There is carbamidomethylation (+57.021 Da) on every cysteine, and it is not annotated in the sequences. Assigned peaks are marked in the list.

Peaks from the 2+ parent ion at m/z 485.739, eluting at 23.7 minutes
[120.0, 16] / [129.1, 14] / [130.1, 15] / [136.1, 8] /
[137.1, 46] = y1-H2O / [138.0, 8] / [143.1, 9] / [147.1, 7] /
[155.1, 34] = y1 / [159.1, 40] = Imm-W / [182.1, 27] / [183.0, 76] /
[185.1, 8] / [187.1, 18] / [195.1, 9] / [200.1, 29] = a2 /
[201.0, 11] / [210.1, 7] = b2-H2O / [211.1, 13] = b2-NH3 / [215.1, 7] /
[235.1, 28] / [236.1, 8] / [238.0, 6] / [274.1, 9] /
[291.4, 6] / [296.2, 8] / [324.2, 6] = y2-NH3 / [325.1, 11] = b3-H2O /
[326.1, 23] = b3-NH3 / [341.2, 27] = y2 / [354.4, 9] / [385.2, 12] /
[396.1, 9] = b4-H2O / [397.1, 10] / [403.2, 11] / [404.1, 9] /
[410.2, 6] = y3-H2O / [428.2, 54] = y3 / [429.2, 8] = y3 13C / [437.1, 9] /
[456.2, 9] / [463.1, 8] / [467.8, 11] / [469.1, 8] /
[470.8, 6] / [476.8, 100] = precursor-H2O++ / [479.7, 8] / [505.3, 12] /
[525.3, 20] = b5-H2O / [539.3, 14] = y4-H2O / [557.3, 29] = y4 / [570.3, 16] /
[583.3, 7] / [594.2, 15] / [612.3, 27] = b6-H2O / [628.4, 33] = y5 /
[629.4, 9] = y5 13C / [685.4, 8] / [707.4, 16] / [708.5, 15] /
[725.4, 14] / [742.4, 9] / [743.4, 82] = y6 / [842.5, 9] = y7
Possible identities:
#1 QVDAESWK(+8) 99%
Chemical formula: C36[13C]6H63N9[15N]2O15; Monoisotopic mass: 969.4647 Da; Intensity explained: 55%; Bond coverage: 7 of 7; Source protein: Threonine--tRNA ligase 1, cytoplasmic (TARS1, P26639); Residues: 92-99; Residues the ladder does not order: none

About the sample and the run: In terms of species, the sample is from Homo sapiens. The proteins were cleaved with trypsin. The mass spectrometer used was Orbitrap Ascend, with HCD as the fragmentation method. Low-resolution MS/MS; allow 0.5 m/z on fragment masses.